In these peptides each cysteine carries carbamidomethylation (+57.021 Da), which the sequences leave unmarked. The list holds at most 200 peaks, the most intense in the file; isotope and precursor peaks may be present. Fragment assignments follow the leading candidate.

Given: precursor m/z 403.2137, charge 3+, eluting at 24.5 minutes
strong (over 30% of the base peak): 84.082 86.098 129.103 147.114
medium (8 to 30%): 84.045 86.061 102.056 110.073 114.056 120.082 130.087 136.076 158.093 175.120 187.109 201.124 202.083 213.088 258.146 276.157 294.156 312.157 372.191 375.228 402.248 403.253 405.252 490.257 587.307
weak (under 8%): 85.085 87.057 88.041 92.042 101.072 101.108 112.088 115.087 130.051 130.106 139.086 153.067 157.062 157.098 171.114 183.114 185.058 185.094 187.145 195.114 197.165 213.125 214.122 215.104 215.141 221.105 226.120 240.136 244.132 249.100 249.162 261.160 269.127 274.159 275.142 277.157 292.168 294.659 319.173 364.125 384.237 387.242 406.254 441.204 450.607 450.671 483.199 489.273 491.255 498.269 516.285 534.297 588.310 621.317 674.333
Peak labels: 147.114 y1, 276.157 y2, 375.228 y3, 490.257 y4, 587.307 y5, 294.156 y5(2+), 674.333 y6, 292.168 b2, 405.252 b3, 534.297 b4, 621.317 b5, 129.103 y1-H2O, 130.087 y1-NH3, 258.146 y2-H2O, 274.159 b2-H2O, 275.142 b2-NH3, 387.242 b3-H2O, 516.285 b4-H2O, 101.108 a1, 312.157 PDV internal, 441.204 PDVE internal, 84.045 E-H2O immonium, 84.082 K-NH3 immonium, 86.098 L/I immonium, 88.041 D immonium, 102.056 E immonium, 136.076 Y immonium, 85.085 K-NH3 immonium+i, 130.106 y1-H2O+i, 294.659 y5(2+)+i, 406.254 b3+i, 588.310 y5+i
Proposed sequence: KYIESPDVEK
Certainty: 0.99
Formula: C54H86N12O19 | Theoretical neutral mass: 1206.6132 Da | Error: +5.0 ppm | Explained intensity: 62% | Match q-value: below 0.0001 | Neutral mass: 1206.619 Da

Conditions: The sample was sourced from Homo sapiens. The study asks which proteins interact with the autophagy receptor CALCOCO1 and how it mediates ER-phagy. EGFP-CALCOCO1 was immunoprecipitated from stably expressing HEK293 cells and bound proteins were identified by mass spectrometry, filtered against a GFP control pull-down. Sample details: strain: Flp-In T-REx HEK293; material: cell lysate; genotype: stable expression of EGFP-CALCOCO1; treatment: bait: EGFP-CALCOCO1; extract: GFP immunoprecipitate. Proteins were proteolysed with trypsin. These are HCD spectra acquired on Q Exactive.